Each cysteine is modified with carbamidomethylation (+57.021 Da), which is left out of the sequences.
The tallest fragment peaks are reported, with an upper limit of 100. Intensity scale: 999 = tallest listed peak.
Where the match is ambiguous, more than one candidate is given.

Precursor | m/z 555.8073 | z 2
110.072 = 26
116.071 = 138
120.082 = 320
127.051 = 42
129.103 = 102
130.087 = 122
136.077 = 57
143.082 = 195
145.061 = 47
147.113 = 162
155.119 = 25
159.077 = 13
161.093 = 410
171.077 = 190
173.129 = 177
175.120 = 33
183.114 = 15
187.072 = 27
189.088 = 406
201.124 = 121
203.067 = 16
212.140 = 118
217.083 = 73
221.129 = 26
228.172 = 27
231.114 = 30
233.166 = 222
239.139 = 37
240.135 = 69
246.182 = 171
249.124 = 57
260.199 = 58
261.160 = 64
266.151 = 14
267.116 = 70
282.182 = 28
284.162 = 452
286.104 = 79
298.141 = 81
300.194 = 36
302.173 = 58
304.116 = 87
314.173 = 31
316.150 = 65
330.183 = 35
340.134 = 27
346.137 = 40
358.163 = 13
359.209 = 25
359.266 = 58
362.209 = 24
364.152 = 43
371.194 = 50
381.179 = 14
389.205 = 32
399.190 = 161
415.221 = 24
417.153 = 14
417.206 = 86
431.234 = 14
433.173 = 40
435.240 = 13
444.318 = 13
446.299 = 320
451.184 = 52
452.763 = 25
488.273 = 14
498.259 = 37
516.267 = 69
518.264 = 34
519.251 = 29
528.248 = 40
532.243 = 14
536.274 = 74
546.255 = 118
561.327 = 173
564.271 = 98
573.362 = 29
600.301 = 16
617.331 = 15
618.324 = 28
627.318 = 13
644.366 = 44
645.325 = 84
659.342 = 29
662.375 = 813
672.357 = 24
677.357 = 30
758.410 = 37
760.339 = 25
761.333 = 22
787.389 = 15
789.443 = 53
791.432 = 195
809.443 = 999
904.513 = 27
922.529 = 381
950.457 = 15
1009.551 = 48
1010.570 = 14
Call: TSLFTDSLVK
ID confidence: 99%
Modifications: none | Calculated monoisotopic mass: 1109.5968 Da | Cleavages seen: 8 of 9 | From protein: eIF5-mimic protein 1 (BZW2, Q9Y6E2) | Observed mass: 1109.600 Da | Order not fixed by the main ion series: T1-S2
Peaks accounted for: immonium F (120.082), y(1)-H2O (129.103), y(1)-NH3 (130.087), y(1) (147.113), a(2) (161.093), b(2)-H2O (171.077), int SL-CO (173.129), int SL-H2O (183.114), b(2) (189.088), int SL (201.124), int DS (203.067), int TD (217.083), int FT-CO (221.129), y(2)-H2O (228.172), int FT-H2O (231.114), int LF-CO (233.166), y(2) (246.182), int FT (249.124), int LF (261.160), int SLV-H2O (282.182), b(3)-H2O (284.162), int TDS-H2O (286.104), int DSL-H2O (298.141), int SLV (300.194), b(3) (302.173), int TDS (304.116), int DSL (316.150), y(3) (359.266), int LFT (362.209), int FTD (364.152), int DSLV (415.221), b(4)-H2O (431.234), y(4) (446.299), int FTDS (451.184), y(8)-H2O²⁺ (452.763), y(5) (561.327), y(6)-H2O (644.366), y(6) (662.375), y(7)-H2O (791.432), y(7) (809.443), y(8)-H2O (904.513), y(8) (922.529)

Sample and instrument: The origin of the sample is Homo sapiens. The peptide ions were fragmented by HCD.